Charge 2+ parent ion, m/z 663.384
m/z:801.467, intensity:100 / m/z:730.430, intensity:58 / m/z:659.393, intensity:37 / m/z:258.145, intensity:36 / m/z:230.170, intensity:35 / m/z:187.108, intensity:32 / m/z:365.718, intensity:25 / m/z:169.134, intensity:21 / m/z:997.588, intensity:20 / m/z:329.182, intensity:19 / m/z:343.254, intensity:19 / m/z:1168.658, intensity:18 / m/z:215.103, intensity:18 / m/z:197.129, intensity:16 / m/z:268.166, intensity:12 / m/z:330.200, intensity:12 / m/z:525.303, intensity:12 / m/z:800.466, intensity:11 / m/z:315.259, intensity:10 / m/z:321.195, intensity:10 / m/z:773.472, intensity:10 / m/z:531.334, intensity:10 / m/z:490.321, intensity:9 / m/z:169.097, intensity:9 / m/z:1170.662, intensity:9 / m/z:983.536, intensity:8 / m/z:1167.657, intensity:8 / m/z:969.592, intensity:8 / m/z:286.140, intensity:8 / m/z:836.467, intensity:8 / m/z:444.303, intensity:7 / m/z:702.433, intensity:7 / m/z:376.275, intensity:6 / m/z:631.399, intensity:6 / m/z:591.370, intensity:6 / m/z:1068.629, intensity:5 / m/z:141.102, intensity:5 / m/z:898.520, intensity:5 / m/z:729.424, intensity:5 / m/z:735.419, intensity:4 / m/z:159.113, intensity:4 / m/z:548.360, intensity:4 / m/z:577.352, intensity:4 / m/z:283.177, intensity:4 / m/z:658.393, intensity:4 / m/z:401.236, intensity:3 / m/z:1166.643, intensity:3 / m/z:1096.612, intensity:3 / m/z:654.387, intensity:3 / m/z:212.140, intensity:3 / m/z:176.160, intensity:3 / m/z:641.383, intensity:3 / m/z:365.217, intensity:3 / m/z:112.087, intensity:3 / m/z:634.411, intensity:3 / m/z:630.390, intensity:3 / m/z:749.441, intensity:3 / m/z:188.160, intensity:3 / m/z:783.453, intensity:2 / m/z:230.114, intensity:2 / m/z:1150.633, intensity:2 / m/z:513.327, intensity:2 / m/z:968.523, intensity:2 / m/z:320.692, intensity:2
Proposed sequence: [TMT6plex]-LTSQAAPVAAS[Dehydrated]V, fairly confident, 90%
Modified residues: a TMT 6/10/11-plex tag on the N-terminus and dehydration on S11 | Intensity explained: 69% | Bond coverage: 10 of 11
Peak assignments: [(169.097, "y2-H2O"), (169.134, "internal PV-CO"), (187.108, "y2"), (197.129, "internal PV"), (230.170, "whole tag"), (258.145, "y3"), (268.166, "internal APV"), (315.259, "a1"), (329.182, "y4"), (343.254, "b1"), (444.303, "b2"), (513.327, "b3-H2O"), (525.303, "y6"), (531.334, "b3"), (631.399, "a4"), (641.383, "b4-H2O"), (659.393, "b4"), (702.433, "a5"), (730.430, "b5"), (773.472, "a6"), (783.453, "b6-H2O"), (801.467, "b6"), (898.520, "b7"), (969.592, "a8"), (997.588, "b8"), (1068.629, "b9")]

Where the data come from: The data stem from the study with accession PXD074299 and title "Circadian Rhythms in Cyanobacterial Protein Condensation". Species: Synechococcus elongatus PCC 7942 = FACHB-805. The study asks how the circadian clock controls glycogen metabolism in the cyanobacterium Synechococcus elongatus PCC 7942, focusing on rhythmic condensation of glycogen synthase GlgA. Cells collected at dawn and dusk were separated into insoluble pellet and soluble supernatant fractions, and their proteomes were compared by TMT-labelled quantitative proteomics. Experimental condition: strain: PCC 7942; time: dusk; extract: insoluble pellet fraction. Digestion enzyme: trypsin. Instrument: Orbitrap Fusion Lumos, HCD.